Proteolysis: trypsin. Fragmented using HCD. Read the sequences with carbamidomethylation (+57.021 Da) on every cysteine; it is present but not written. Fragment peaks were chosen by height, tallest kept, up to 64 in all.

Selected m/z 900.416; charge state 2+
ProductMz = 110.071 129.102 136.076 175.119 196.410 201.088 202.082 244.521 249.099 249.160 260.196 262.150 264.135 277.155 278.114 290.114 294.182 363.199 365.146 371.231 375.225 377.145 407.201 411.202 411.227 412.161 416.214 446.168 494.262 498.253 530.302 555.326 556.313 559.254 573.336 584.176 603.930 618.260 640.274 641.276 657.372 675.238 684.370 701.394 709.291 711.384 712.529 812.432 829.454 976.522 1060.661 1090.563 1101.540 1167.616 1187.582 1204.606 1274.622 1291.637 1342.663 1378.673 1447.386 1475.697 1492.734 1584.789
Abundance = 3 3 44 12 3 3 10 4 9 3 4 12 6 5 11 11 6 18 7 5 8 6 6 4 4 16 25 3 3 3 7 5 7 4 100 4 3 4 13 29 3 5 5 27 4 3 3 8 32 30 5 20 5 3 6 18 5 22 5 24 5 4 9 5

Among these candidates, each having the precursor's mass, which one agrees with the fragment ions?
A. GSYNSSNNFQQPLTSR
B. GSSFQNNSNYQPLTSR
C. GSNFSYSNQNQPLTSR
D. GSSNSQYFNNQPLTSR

GSYNSSNNFQQPLTSR, choice A. For the b and y ions, the match counts are 11 for A, 5 for B, 5 for C and 5 for D.

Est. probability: 0.99
Fragment matches: 136.076 -> Imm-Y; 175.119 -> y1; 202.082 -> int. NS; 262.150 -> y2; 278.114 -> int. YN; 290.114 -> b3-H2O; 363.199 -> y3; 365.146 -> int. SYN; 555.326 -> y5-H2O; 556.313 -> y5-NH3; 573.336 -> y5; 684.370 -> y6-NH3; 701.394 -> y6; 812.432 -> y7-NH3; 829.454 -> y7; 976.522 -> y8; 1090.563 -> y9; 1187.582 -> y10-NH3; 1204.606 -> y10; 1274.622 -> y11-NH3; 1291.637 -> y11; 1378.673 -> y12; 1475.697 -> y13-NH3